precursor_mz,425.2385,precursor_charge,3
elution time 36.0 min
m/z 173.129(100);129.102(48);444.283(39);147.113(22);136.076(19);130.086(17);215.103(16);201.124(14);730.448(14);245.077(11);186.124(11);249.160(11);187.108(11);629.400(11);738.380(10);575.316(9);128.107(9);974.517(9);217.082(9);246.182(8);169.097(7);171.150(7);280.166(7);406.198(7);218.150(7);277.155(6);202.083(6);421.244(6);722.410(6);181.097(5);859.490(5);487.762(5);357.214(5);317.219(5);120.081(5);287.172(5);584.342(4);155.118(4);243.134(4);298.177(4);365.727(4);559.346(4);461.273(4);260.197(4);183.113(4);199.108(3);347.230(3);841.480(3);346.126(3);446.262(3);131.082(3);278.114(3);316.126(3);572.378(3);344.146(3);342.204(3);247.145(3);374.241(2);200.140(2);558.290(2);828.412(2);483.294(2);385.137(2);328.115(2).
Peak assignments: y1 at 147.11, y2 at 246.18, y3 at 347.23, y4 at 444.28, y5 at 572.38, y6 at 629.40, y7 at 730.45, y7++ at 365.73, y8 at 859.49, y9 at 974.52, y9++ at 487.76, b2 at 201.12, y1-H2O at 129.10, y1-NH3 at 130.09, y7-NH3++ at 357.21, y8-H2O at 841.48, y8-H2O++ at 421.24, b2-H2O at 183.11, a2 at 173.13, internal-PT-H2O at 181.10, internal-GK at 186.12, internal-VD-CO at 187.11, internal-PT at 199.11, internal-VD at 215.10, internal-DE-CO at 217.08, internal-DE at 245.08, internal-PTV-H2O at 280.17, internal-TGK at 287.17, internal-PTV at 298.18, internal-DET-H2O at 328.12, internal-VDE at 344.15, internal-DET at 346.13
Leading candidate: TVVDETGKPTVK, near certain
PTMs: none
Theoretical neutral mass: 1272.6925 Da
Intensity explained: 71%
Observed mass: 1272.694 Da
Order not fixed by the main ion series: T1-V2
Apparently also in the isolation window: KYLEVAK [z=2] - y2 at 218.15, y3 at 317.22, y4 at 446.26, y5 at 559.35, y6 at 722.41

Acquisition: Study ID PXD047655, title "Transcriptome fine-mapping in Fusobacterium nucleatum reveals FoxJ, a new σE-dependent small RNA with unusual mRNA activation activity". The sample material stems from Fusobacterium nucleatum subsp. nucleatum ATCC 23726. The sample: strain: ATCC 23726; material: cells; genome: NZ_CP028109.1. Proteolysis: trypsin. Note that the data were acquired on Orbitrap Fusion with HCD fragmentation.